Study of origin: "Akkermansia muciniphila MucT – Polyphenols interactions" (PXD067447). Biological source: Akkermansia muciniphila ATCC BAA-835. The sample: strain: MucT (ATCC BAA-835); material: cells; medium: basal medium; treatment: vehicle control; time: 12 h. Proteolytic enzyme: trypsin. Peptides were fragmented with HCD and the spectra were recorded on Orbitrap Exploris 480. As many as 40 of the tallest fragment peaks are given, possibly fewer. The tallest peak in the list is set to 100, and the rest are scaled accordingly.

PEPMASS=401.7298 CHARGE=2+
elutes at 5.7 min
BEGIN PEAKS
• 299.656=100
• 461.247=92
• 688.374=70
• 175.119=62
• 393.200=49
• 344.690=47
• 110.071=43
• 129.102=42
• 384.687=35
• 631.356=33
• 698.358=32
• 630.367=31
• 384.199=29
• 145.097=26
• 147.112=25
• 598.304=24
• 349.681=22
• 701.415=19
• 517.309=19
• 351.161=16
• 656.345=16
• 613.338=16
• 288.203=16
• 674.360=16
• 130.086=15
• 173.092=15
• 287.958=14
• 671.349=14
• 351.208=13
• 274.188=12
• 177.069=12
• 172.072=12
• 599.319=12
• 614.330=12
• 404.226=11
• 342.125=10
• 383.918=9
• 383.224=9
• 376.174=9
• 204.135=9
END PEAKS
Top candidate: TAGRVNGK
Estimated probability: 99%
Also possible: none close
Chemical formula: C32H59N13O11; Monoisotopic mass: 801.4457 Da; Intensity explained: 22%; Cleavages seen: 4 of 7; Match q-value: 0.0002; Protein's organism: Akkermansia muciniphila; Observed mass: 801.445 Da; Residues the ladder does not order: G3-N6
Ion assignments: 147.112 -> y1 | 204.135 -> y2 | 630.367 -> y6 | 701.415 -> y7 | 351.208 -> y7++ | 173.092 -> b2 | 599.319 -> b6 | 656.345 -> b7 | 129.102 -> y1-H2O | 130.086 -> y1-NH3 | 613.338 -> y6-NH3 | 145.097 -> a2
Likely co-fragmented peptide: TCHGTGAR, charge 2, m/z 401.69; its peaks: 175.119 -> y1 | 342.125 -> b3 | 404.226 -> y4 | 461.247 -> y5 | 598.304 -> y6